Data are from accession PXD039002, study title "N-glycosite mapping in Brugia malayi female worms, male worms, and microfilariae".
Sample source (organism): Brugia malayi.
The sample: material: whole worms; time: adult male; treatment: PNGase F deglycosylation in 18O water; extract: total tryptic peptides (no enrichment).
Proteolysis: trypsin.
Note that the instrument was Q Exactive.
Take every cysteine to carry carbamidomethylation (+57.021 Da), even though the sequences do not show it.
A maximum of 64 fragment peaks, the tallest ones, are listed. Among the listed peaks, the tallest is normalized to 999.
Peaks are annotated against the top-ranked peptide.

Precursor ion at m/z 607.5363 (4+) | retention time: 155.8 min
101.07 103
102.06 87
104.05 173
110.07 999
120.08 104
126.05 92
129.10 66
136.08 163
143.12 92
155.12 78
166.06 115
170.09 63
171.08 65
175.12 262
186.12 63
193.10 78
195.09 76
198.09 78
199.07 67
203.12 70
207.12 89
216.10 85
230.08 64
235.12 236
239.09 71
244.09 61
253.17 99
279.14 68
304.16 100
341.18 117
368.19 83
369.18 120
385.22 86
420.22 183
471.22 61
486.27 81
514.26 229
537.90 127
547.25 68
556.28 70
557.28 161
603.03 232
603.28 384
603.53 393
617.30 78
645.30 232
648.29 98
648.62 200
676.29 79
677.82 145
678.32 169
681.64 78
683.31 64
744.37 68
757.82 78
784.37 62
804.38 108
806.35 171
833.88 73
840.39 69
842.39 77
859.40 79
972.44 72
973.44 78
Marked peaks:
  175.12 y1
  420.22 y4
  557.28 y5
  279.14 y5++
  840.39 y8
  757.82 y14++
  806.35 y15++
  537.90 y15+++
  648.29 y18+++
  216.10 b2
  198.09 b2-H2O
  199.07 b2-NH3
  368.19 b4-H2O
  369.18 b4-NH3
  101.07 a1
  603.03 precursor-H2O++++
  603.28 precursor-NH3++++
  195.09 int. HG
  207.12 int. PH-CO
  235.12 int. PH
  102.06 imm. E
  104.05 imm. M
  110.07 imm. H
  136.08 imm. Y
  603.53 precursor-NH3++++ M+1
  648.62 y18+++ M+1
Sequences that fit:
1. QSGLVMSLPHGYEGMGPEHSSAR [highly likely]
Mods: none
Theoretical neutral mass: 2426.1107 Da
Matched intensity: 58%
Bonds covered: 8 of 22
Source protein: 2-oxoglutarate dehydrogenase, mitochondrial (bma-ogdh-1, A0A0H5S5J7)
Residues: 771-793
Neutral mass: 2426.116 Da
Order not shown by the fragments: Q1-S2, G3-V5, M6-L8, H10-M15, G16-E18, S20-A22